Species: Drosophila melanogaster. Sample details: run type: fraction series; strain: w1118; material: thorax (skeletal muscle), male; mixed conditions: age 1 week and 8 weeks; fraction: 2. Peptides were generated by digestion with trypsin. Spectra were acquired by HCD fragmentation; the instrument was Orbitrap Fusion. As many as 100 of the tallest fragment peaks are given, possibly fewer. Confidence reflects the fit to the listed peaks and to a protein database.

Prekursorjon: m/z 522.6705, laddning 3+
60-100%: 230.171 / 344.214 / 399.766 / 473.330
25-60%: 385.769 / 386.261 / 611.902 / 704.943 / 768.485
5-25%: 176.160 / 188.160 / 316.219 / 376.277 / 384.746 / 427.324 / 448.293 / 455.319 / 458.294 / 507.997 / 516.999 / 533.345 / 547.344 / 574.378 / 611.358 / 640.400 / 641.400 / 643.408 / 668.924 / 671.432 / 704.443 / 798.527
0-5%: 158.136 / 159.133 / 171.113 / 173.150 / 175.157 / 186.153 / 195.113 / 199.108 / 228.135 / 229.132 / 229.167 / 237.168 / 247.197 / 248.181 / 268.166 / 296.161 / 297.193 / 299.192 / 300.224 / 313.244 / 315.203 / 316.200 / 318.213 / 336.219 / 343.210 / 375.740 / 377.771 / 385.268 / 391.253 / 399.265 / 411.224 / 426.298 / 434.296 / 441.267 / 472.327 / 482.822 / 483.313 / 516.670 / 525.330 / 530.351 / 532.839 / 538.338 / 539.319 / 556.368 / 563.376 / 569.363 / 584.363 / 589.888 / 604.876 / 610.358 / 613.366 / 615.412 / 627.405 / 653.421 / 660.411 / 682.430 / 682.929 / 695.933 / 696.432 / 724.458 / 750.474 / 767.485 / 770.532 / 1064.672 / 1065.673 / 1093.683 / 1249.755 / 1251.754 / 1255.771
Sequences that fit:
1. (tmt)-NPK(tmt)PPTPK(tmt) [0.99]
Mods: a TMT 6/10/11-plex tag on the N-terminus, a TMT 6/10/11-plex tag on K3 and a TMT 6/10/11-plex tag on K8 | Chemical formula: C64[13C]12H127N14[15N]3O17 | Mass error: -0.8 ppm | Backbone bonds with an ion: 7 of 7 | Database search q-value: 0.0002 | Protein's organism: Drosophila melanogaster
Interpreted peaks: 230.17 (tag ion); 473.33 (y2); 344.21 (b1); 399.77 (b3(2+)); 768.49 (y5); 611.90 (y7(2+)); 384.75 (y5(2+)); 316.22 (a1); 455.32 (y2-18); 671.43 (y4); 547.34 (b6(2+)); 376.28 (y1); 574.38 (y3); 517.00 (precursor-17(3+)); 798.53 (b3); 448.29 (b4(2+)); 516.67 (precursor-18(3+)); 441.27 (b2); 563.38 (y6(2+)); 296.16 (int PPT); 556.37 (y3-18); 237.17 (y2(2+)); 750.47 (y5-18); 770.53 (a3); 199.11 (int PT); 391.25 (b3-17(2+)); 336.22 (y4(2+)); 653.42 (y4-18); 538.34 (b6-18(2+)); 171.11 (int PT-28); 195.11 (int PP); 1093.68 (b6); 375.74 (y5-18(2+))